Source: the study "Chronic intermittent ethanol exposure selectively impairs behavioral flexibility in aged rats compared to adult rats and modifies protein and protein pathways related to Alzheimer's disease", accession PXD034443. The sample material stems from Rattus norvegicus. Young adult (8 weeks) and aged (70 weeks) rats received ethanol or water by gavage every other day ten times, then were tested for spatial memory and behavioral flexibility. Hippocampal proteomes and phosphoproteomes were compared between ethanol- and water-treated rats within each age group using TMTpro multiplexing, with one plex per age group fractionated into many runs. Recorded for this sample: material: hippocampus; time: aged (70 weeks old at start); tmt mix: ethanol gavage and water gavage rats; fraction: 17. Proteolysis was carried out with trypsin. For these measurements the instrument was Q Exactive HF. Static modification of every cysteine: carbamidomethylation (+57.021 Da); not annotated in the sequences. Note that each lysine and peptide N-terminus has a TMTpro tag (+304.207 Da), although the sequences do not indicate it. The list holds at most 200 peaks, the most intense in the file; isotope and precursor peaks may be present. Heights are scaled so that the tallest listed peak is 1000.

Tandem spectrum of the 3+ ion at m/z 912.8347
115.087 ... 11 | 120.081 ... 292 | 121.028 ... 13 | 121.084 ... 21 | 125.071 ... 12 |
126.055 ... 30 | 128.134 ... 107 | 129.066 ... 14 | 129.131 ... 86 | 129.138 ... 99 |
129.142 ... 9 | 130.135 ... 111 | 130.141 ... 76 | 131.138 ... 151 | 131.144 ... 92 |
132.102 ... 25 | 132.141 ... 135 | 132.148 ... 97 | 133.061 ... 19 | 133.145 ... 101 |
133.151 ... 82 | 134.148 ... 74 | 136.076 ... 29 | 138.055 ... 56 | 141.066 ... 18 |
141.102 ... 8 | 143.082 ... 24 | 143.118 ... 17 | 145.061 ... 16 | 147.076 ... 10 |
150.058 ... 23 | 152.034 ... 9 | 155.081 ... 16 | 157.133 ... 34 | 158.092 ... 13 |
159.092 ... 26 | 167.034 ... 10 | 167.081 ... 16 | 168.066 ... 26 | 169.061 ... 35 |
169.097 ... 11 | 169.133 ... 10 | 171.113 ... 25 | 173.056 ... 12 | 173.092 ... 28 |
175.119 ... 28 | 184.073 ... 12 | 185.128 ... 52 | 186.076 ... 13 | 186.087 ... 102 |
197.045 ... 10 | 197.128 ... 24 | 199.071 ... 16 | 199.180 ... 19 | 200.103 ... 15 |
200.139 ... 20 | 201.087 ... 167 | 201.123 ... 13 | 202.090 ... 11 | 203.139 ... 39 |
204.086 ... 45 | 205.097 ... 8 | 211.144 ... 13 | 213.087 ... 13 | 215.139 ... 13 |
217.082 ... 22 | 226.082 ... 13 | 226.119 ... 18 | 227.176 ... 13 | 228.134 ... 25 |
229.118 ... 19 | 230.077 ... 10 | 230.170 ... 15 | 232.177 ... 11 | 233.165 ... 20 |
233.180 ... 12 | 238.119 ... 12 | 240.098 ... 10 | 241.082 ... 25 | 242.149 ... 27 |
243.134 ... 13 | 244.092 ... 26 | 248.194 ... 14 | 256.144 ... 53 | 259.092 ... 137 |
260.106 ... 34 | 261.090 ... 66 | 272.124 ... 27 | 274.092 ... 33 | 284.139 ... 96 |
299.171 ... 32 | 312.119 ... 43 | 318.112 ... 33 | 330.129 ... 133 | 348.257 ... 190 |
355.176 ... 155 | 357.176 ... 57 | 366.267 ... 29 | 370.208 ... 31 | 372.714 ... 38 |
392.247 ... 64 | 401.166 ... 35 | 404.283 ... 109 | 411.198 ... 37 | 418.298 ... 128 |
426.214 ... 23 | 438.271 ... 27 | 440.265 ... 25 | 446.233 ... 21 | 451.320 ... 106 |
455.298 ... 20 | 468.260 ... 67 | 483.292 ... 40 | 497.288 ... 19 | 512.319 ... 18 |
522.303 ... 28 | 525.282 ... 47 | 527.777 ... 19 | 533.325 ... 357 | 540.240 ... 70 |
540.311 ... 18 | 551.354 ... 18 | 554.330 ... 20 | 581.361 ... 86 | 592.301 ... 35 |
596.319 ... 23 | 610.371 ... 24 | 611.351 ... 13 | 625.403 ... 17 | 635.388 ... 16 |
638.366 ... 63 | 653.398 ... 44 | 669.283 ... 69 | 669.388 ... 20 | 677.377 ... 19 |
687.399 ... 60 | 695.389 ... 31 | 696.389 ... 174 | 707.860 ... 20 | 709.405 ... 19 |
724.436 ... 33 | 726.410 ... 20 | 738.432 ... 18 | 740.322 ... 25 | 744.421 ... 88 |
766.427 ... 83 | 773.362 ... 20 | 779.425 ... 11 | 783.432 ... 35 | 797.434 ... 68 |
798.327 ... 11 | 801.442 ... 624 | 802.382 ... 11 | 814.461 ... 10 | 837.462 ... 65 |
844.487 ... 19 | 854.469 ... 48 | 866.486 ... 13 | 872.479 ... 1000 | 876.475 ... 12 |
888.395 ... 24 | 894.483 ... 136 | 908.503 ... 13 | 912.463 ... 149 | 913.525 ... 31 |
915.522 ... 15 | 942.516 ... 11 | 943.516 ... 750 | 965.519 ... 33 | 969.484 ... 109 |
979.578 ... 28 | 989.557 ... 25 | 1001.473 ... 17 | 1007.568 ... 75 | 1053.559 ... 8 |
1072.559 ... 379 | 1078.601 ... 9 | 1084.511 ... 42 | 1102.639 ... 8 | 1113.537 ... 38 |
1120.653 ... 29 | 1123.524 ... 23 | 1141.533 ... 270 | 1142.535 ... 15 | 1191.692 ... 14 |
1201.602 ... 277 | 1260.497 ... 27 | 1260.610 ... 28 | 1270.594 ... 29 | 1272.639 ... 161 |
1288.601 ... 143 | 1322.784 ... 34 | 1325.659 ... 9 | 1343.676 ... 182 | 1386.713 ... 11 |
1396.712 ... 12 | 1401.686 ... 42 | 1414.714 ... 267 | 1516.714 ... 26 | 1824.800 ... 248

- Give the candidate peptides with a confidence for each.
  VEPGGGAAEEAAAPWALGLGAAGLLAL (99%)

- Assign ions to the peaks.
  internal AA-CO = 115.09 | tag reporter = 128.13 | internal GA = 129.07 | tag reporter = 129.13 | tag reporter = 129.14 | tag reporter = 129.14 | tag reporter = 130.14 | tag reporter = 130.14 | tag reporter = 131.14 | tag reporter = 131.14 | tag reporter = 132.14 | tag reporter = 132.15 | tag reporter = 133.15 | tag reporter = 133.15 | tag reporter = 134.15 | internal AP-CO = 141.10 | internal AA = 143.08 | internal LG-CO = 143.12 | internal PG = 155.08 | immonium W = 159.09 | internal AP = 169.10 | internal LG = 171.11 | internal AE-CO = 173.09 | y2-H2O = 185.13 | internal GGA = 186.09 | internal LL-CO = 199.18 | internal GAA = 200.10 | internal AE = 201.09 | internal AE isotope = 202.09 | y2 = 203.14 | internal LL = 227.18 | internal GLG = 228.13 | internal EE-H2O = 241.08 | internal ALG = 242.15 | internal PW-CO = 256.14 | internal EE = 259.09 | internal AAE = 272.12 | internal PW = 284.14 | internal GLGA = 299.17 | internal AEE-H2O = 312.12 | internal AEE = 330.13 | internal APW = 355.18 | internal AAEE = 401.17 | b1 = 404.28 | internal PGGGAA = 411.20 | internal AAPW = 426.21 | internal PWAL = 468.26 | internal PWALG = 525.28 | b2 = 533.33 | internal PWALGL = 638.37 | b4-H2O = 669.39 | b4 = 687.40 | b5-H2O = 726.41 | b5 = 744.42 | b6-H2O = 783.43 | b6 = 801.44 | a7 = 844.49 | b7-H2O = 854.47 | b7 = 872.48 | a8 = 915.52 | b8 = 943.52 | b9 = 1072.56 | b10 = 1201.60 | b11 = 1272.64 | y14 = 1322.78 | b12-H2O = 1325.66 | b12 = 1343.68 | a13 = 1386.71 | b13-H2O = 1396.71 | b13 = 1414.71

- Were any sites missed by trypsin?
  No, none.

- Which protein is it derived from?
  Metal transporter (Cnnm3, D4ACK7), residues 125 to 151.

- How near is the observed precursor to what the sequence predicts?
  The expected m/z is 912.8346, making the error +0.1 ppm.